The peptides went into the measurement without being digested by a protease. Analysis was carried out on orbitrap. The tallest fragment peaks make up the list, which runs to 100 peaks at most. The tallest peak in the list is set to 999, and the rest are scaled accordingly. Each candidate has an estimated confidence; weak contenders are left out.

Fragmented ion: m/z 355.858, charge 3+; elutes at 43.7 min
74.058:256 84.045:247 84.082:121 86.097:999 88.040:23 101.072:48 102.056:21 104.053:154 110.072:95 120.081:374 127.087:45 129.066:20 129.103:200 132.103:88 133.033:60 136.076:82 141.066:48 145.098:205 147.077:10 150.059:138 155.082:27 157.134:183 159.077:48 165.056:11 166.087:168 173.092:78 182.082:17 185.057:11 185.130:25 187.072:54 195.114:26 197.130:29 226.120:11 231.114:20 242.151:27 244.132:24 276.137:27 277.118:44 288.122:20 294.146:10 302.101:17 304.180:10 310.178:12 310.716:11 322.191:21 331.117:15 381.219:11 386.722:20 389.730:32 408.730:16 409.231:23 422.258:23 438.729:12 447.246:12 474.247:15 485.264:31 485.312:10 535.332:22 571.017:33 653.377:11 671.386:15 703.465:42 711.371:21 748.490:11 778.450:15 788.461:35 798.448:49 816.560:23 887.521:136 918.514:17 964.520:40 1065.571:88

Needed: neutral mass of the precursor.
Subtract 1.00728 from the m/z and multiply the result by 3: 1064.552 Da.

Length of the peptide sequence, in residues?
The peptide is 9 residues long.

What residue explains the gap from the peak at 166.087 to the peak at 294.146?
Gap 128.059: glutamine (Q), residue mass 128.059.

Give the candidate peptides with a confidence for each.
* TADDKKLQF - confident

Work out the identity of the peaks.
84.045,imm. Q-NH3
84.082,imm. K-NH3
86.097,imm. L/I
88.040,imm. D
101.072,imm. Q
120.081,imm. F
145.098,a2+
155.082,b2-H2O+
159.077,int. AD-CO
166.087,y1+
173.092,b2+
187.072,int. AD
242.151,int. LQ
244.132,int. DK
276.137,y2-H2O+
277.118,y2-NH3+
288.122,b3+
294.146,y2+
302.101,int. ADD
381.219,y6-NH3++
386.722,b7++
389.730,y6++
438.729,y7-NH3++
447.246,y7++
474.247,y8-NH3++
485.312,int. DKKL
535.332,y4+
778.450,y6+
964.520,y8+
1065.571,parent+

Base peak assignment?
The peak at m/z 86.097 is assigned to imm. L/I, which represents the immonium ion of leucine or isoleucine.

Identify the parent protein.
Transcription factor BTF3 (BTF3, P20290), residues 82 to 90.

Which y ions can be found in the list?
y1, y2, y4, y6, y7 and y8.

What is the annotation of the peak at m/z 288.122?
At m/z 288.122 the ion is b3+, which denotes the first 3 residues (TAD), charge 1+.